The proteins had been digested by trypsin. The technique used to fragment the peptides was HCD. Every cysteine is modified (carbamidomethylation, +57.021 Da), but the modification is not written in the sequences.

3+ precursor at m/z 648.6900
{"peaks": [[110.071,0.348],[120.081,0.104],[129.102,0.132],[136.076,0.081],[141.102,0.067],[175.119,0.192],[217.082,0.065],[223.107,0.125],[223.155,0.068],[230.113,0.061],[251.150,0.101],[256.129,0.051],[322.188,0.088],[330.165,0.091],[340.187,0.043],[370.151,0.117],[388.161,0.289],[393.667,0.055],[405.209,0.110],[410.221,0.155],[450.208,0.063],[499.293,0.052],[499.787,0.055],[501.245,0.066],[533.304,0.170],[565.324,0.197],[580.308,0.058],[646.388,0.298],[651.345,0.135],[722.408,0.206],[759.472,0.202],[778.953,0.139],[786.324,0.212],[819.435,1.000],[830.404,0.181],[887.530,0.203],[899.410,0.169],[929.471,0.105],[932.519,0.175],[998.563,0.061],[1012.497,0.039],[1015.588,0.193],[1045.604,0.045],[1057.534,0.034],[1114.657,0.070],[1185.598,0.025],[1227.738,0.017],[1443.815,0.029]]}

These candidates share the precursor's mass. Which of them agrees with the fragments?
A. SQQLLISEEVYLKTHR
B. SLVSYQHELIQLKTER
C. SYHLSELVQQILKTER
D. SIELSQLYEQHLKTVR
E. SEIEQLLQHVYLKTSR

Choice C, SYHLSELVQQILKTER. Matched fragment ions of the b and y series: 1 for A, 7 for B, 18 for C, 2 for D and 3 for E.

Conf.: 0.99
Peaks accounted for: [(110.07, "immonium H"), (136.08, "immonium Y"), (175.12, "y1"), (217.08, "int(SE)"), (223.11, "a2"), (223.16, "int(HL-28)"), (251.15, "int(HL)"), (330.17, "int(LSE)"), (370.15, "b3-18"), (388.16, "b3"), (405.21, "y3"), (499.29, "y8-18^2"), (499.79, "y8-17^2"), (501.25, "b4"), (533.30, "y4"), (565.32, "y14^3"), (646.39, "y5"), (722.41, "y12^2"), (759.47, "y6"), (778.95, "y13^2"), (830.40, "b7"), (887.53, "y7"), (929.47, "b8"), (998.56, "y8-17"), (1015.59, "y8"), (1057.53, "b9"), (1114.66, "y9"), (1185.60, "b10"), (1227.74, "y10"), (1443.82, "y12")]